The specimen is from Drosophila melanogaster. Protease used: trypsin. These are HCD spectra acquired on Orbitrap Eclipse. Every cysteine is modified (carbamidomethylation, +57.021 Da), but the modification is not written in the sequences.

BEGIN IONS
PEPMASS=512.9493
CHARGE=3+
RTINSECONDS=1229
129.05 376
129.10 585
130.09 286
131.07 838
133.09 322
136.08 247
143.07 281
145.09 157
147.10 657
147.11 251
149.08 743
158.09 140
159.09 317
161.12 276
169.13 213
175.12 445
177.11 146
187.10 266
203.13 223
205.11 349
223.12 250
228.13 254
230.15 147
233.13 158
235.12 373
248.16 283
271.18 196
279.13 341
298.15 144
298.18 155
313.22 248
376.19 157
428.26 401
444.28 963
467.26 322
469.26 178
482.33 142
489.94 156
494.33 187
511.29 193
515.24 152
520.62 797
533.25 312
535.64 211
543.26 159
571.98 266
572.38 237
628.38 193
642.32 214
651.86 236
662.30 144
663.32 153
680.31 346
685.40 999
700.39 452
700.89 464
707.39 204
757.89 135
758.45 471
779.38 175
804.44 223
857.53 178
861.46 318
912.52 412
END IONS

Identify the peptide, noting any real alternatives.
HPPNSFVWKPVTK
Match probability: 99%
Could also be: none close

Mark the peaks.
129.10 is y1-H2O; 130.09 is y1-NH3; 147.11 is y1; 159.09 is imm W; 230.15 is y2-H2O; 235.12 is b2; 248.16 is y2; 298.18 is PVT internal; 444.28 is y4; 467.26 is y12^3+; 515.24 is b5-H2O; 533.25 is b5; 543.26 is PPNSF internal; 572.38 is y5; 642.32 is PPNSFV internal; 651.86 is y11^2+; 662.30 is b6-H2O; 680.31 is b6; 700.39 is y12^2+; 700.89 is y12^2+ isotope; 758.45 is y6; 779.38 is b7; 857.53 is y7